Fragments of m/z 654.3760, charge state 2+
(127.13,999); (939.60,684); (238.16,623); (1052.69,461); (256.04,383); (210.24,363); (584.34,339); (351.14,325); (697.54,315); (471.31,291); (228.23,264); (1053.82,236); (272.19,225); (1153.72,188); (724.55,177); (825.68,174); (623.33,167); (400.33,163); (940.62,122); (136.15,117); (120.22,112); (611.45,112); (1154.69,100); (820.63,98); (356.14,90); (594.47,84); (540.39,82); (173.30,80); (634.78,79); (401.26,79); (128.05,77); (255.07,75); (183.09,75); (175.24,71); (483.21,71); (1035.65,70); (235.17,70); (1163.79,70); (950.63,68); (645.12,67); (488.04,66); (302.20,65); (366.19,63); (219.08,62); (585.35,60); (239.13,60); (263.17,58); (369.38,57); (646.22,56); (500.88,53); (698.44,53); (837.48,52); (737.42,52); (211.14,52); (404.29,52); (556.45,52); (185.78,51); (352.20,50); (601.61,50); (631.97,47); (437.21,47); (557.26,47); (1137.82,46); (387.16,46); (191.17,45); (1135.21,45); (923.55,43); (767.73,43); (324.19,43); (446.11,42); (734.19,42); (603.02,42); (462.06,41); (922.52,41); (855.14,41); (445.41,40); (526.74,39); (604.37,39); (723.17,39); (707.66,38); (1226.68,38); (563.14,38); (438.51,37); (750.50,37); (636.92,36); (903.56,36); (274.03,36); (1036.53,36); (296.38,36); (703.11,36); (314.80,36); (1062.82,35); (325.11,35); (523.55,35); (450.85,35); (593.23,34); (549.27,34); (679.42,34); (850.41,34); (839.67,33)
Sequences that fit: {"[Carbamidomethyl]-PTINQLIAQPR": "65%"}
Fragment ions:
ion	m/z
y1	175.24
y2	272.19
y3	400.33
y4	471.31
y5	584.34
y6	697.54
y7	825.68
y8	939.60
y9	1052.69
y10	1153.72
b2	256.04
b3	369.38
b5	611.45
b6	724.55
b7	837.48
y9-17	1035.65
b2-18	238.16
b3-18	351.14
b5-17	594.47
b7-17	820.63
a1	127.13
a2	228.23
b3-18 M+1	352.20
y5 M+1	585.35
y6 M+1	698.44
y8 M+1	940.62
y9 M+1	1053.82
y10 M+1	1154.69

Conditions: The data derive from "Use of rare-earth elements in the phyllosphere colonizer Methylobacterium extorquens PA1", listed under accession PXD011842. Organism: Methylorubrum extorquens PA1. Sample details: strain: PA1; material: bacterial cells. Proteins were subjected to digestion with trypsin. The spectra come from Orbitrap Fusion, and fragmentation was by HCD. Fragment tolerance: 0.5 m/z.